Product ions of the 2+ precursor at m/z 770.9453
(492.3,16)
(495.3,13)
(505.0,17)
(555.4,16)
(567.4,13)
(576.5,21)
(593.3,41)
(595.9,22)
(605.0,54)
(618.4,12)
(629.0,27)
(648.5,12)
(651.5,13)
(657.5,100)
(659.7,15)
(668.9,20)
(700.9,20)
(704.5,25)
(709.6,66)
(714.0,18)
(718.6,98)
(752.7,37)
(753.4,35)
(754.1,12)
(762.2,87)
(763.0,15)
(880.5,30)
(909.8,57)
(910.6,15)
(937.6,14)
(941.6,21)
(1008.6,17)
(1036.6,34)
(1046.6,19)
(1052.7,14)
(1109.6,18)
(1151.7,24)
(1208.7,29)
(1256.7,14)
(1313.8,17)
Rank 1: NLGPITRKGVQATVS (confidence 99%)
Mods: none
Precursor error: +1.8 ppm
Bonds covered: 10 of 14
Protein's organism: Homo sapiens
Termini: one end was not made by the enzyme
Stretches of unproven order: P4-I5, T6-K8, Q11-A12
Marked peaks: 495.3 -> b5, 618.4 -> b12++, 629.0 -> y12++, 648.5 -> y13-H2O++, 657.5 -> y13++, 668.9 -> b13++, 714.0 -> y14++, 718.6 -> b14++, 762.2 -> prec-H2O++, 880.5 -> b8, 937.6 -> b9, 1008.6 -> a10, 1036.6 -> b10, 1046.6 -> y10, 1256.7 -> y12, 1313.8 -> y13

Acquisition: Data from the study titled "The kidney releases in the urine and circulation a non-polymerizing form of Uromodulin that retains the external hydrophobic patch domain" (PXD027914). Taxonomy: Homo sapiens. Recorded for this sample: method: Orbitrap Fusion Lumos, chymotrypsin digest, CID. The protease here was chymotrypsin. For these spectra the fragmentation method was CID. Fragment m/z values are accurate only to about 0.5.